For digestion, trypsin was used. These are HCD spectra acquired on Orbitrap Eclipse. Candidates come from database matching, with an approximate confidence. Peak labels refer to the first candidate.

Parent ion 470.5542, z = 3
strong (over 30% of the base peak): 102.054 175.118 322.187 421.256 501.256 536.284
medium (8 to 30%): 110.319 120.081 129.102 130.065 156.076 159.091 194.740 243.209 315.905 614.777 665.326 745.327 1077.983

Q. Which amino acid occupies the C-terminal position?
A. R, arginine.

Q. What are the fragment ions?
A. 175.118 -> y1 +R, 322.187 -> y2 +F, 421.256 -> y3 +V, 536.284 -> y4 +D, 665.326 -> y5 +E, 501.256 -> b3 +KWW, 745.327 -> b5 +ED, 102.054 -> imm. E, 120.081 -> imm. F, 159.091 -> imm. W

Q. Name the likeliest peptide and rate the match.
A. KWWEDEDVFR (confident, 99%)

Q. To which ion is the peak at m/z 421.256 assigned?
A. That's y3 at m/z 421.256, in other words the last 3 residues (VFR), charge 1+.